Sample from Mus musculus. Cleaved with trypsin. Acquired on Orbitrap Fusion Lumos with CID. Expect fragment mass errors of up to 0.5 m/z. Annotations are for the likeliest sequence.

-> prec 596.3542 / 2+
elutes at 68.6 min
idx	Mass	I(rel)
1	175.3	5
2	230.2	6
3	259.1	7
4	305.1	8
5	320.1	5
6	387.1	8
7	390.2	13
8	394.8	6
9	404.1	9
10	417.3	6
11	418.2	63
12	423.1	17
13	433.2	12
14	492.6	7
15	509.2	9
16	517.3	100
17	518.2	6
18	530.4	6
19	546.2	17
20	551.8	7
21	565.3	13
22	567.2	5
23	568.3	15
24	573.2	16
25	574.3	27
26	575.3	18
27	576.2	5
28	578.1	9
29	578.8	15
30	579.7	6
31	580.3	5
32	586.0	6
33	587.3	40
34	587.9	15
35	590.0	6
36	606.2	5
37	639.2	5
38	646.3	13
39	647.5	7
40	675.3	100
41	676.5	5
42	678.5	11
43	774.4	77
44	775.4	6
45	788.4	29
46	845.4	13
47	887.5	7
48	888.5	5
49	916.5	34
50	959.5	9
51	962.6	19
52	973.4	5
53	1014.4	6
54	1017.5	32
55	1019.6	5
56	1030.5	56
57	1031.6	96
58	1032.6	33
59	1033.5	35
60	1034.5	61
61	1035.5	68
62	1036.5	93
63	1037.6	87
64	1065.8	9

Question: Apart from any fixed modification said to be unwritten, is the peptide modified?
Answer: Yes, the peptide is modified: a TMTpro tag on the N-terminus.

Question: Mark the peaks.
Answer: y_1 = 175.3, y_3 = 417.3, y_5 = 646.3, y_6 = 774.4, b_1 = 418.2, b_2 = 546.2, b_6 = 1017.5, a_1 = 390.2, precursor-18^2+ = 587.3

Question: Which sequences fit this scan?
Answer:
1. (tmtpro)-LQTQLER (0.95)

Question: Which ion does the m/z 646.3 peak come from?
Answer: Peak m/z 646.3 -> y_5: the last 5 residues (TQLER), charge 1+.

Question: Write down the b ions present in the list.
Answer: b1, b2 and b6.